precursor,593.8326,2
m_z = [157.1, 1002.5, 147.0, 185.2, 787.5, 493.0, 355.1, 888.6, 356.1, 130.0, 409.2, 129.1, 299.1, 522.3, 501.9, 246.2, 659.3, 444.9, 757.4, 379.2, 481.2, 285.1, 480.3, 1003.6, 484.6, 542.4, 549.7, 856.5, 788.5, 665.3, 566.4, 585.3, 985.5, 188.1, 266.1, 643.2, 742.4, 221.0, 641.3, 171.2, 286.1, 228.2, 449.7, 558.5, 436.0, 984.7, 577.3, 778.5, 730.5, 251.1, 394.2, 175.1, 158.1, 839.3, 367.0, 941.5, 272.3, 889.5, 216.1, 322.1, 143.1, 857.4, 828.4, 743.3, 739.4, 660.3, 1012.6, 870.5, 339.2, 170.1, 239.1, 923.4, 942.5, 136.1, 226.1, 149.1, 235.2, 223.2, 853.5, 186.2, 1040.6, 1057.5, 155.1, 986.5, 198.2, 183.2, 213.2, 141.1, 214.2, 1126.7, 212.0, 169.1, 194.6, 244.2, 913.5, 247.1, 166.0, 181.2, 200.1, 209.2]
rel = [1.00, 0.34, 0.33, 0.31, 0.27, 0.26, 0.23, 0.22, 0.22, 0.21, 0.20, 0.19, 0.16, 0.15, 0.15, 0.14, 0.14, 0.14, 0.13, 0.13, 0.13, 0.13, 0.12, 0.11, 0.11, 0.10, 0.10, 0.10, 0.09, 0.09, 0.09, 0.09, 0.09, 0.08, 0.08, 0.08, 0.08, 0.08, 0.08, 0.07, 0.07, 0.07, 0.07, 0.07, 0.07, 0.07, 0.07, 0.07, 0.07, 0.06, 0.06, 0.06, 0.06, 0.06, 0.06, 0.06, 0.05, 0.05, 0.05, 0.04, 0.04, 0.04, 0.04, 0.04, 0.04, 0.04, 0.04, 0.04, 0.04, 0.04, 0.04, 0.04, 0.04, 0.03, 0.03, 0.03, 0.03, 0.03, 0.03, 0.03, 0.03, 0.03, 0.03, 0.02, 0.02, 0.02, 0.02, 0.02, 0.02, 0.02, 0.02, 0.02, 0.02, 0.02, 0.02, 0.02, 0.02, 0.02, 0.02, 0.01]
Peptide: ALNTGAHIYVK [99%]
Cleavages seen: 9 of 10
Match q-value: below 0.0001
Protein match: tryptophan synthase (MSMEI_3224, I7G1M3)
Position in protein: 95-105
Precursor neutral mass: 1185.651 Da
Residues the ladder does not order: A1-L2
Peak identities:
- y1, 147.0
- y2, 246.2
- y3, 409.2
- y4, 522.3
- y5, 659.3
- y6, 730.5
- y7, 787.5
- y7^2, 394.2
- y8, 888.6
- y8^2, 444.9
- y9, 1002.5
- y9^2, 501.9
- b2, 185.2
- b3, 299.1
- b7, 665.3
- b8, 778.5
- b9, 941.5
- b10, 1040.6
- y1-H2O, 129.1
- y1-NH3, 130.0
- y2-H2O, 228.2
- y8-H2O, 870.5
- y9-NH3, 985.5
- b9-H2O, 923.4
- a2, 157.1
- immonium Y, 136.1
- y5 13C, 660.3
- y7 13C, 788.5
- y8 13C, 889.5
- b9 13C, 942.5
- y9-NH3 13C, 986.5
- y9 13C, 1003.6

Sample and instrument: The sample analysed here came from Mycolicibacterium smegmatis. Conditions of this sample: material: whole cells; medium: Middlebrook 7H9; time: mid-exponential phase (OD600 0.8); genotype: nagA deletion mutant. Proteolytic enzyme: trypsin. Instrument = Orbitrap Fusion. Low-resolution MS/MS; allow 0.5 m/z on fragment masses.